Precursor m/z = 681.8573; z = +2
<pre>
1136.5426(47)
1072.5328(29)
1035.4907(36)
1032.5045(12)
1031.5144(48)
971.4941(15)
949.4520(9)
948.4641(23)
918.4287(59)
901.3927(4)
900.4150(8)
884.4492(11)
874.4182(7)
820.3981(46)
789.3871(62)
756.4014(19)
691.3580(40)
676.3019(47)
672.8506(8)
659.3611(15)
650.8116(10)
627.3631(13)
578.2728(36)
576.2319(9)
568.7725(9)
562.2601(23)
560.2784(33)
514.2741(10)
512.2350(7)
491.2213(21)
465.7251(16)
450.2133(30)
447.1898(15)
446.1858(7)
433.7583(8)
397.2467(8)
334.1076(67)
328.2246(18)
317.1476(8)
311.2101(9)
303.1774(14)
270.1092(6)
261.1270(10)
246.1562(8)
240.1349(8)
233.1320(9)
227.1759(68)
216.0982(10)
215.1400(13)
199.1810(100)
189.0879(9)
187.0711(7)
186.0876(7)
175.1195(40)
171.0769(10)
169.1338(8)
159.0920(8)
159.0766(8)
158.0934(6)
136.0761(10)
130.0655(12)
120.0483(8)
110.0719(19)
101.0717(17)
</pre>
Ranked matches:
#1 LLTSQELQM[+15.9949]QR, very high, 99%
Chemical formula: C56H99N17O20S
Share of listed intensity explained: 51%
Bond coverage: 9 of 10
Source protein: Probable helicase senataxin (SETX, Q7Z333)
Protein positions: 1342-1352
Assignments: 175.1195 = y(1); 303.1774 = y(2); 450.2133 = y(3); 578.2728 = y(4); 691.3580 = y(5); 820.3981 = y(6); 948.4641 = y(7); 1035.4907 = y(8); 1136.5426 = y(9); 568.7725 = y(9)++; 227.1759 = b(2); 328.2246 = b(3); 158.0934 = y(1)-NH3; 514.2741 = y(4)-CH4SO; 627.3631 = y(5)-CH4SO; 756.4014 = y(6)-CH4SO; 465.7251 = y(7)-H2O++; 971.4941 = y(8)-CH4SO; 397.2467 = b(4)-H2O; 199.1810 = a(2); 672.8506 = p-H2O++; 171.0769 = internal TS-H2O; 189.0879 = internal TS; 215.1400 = internal LT; 216.0982 = internal SQ; 317.1476 = internal TSQ; 446.1858 = internal TSQE; 101.0717 = imm(Q)
Likely also present: DAM[+15.9949]LELNASNDR/2 at m/z 682.81, with 187.0711 = b(2); 334.1076 = b(3); 447.1898 = b(4); 491.2213 = y(4); 562.2601 = y(5); 576.2319 = b(5); 676.3019 = y(6); 789.3871 = y(7); 918.4287 = y(8); 1031.5144 = y(9)

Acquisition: The sample was sourced from Homo sapiens. Sample details: treatment: SP1 motif DNA; method: label-free; reduction/alkylation: TCEP and MMTS. Peptides were produced with trypsin as the protease. Acquired with HCD fragmentation.